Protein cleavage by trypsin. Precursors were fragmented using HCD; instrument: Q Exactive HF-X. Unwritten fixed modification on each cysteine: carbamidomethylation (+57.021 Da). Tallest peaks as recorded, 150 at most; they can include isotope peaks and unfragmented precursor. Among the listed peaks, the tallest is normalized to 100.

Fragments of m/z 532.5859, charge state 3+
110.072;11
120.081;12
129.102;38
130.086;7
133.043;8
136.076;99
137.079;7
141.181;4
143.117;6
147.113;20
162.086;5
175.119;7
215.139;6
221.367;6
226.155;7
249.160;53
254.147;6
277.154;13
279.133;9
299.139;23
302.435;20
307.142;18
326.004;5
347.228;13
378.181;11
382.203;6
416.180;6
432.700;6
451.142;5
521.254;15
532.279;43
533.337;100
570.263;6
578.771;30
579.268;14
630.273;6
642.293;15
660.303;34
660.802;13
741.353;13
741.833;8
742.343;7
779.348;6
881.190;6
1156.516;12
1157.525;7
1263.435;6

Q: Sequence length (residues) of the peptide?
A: Peptide length = 13 residues.

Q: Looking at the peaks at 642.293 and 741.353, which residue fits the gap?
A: The observed gap, 99.060, agrees with the residue mass of valine (V), 99.068.

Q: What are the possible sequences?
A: IYYN[+0.9840]GDKVTYACK (near certain)

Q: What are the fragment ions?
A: 136.076 imm(Y); 249.160 a2; 129.102 y1-H2O; 660.303 y11++; 578.771 y10++; 147.113 y1; 307.142 y2; 642.293 y5; 521.254 y9++; 579.268 y10++ M+1; 741.353 y6; 277.154 b2; 660.802 y11++ M+1; 1156.516 y10; 378.181 y3; 741.833 y12++; 133.043 imm(C(cam)); 137.079 imm(Y) M+1; 130.086 y1-NH3; 1157.525 y10 M+1; 416.180 internal N[+0.9840]GDK; 570.263 y10-NH3++; 451.142 internal YN[+0.9840]GD

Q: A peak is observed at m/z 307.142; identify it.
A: You are looking at y2 at m/z 307.142, which corresponds to the last 2 residues (CK), charge 1+.